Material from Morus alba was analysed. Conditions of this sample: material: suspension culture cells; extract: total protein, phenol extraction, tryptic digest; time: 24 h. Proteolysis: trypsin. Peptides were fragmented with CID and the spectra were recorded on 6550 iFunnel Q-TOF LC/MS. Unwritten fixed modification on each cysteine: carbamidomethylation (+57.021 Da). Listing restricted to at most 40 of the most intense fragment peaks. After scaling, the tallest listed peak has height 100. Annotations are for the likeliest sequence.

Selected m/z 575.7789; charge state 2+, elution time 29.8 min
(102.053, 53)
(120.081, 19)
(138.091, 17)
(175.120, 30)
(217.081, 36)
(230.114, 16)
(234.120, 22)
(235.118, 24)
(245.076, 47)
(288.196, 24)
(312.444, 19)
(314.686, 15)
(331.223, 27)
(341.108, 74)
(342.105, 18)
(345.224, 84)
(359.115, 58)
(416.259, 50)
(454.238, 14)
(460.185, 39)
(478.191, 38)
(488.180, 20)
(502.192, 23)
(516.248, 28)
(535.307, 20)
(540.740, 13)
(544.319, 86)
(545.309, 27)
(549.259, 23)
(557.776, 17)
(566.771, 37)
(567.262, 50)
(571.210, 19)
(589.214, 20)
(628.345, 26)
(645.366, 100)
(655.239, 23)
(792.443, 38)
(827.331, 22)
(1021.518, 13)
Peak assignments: [(175.12, "y1"), (345.22, "y3"), (416.26, "y4"), (544.32, "y5"), (645.37, "y6"), (792.44, "y7"), (1021.52, "y9"), (245.08, "b2"), (359.12, "b3"), (628.35, "y6-NH3"), (341.11, "b3-H2O"), (488.18, "b4-H2O"), (589.21, "b5-H2O"), (102.05, "a1"), (217.08, "a2"), (566.77, "parent-H2O(2+)"), (567.26, "parent-NH3(2+)"), (230.11, "internal TQ"), (478.19, "internal DNFT"), (120.08, "Imm-F")]
Proposed sequence: EDNFTQAGIR
Confidence: 0.99
Monoisotopic mass: 1149.5415 Da; Error: +1.6 ppm; Intensity explained: 67%; Bond coverage: 8 of 9; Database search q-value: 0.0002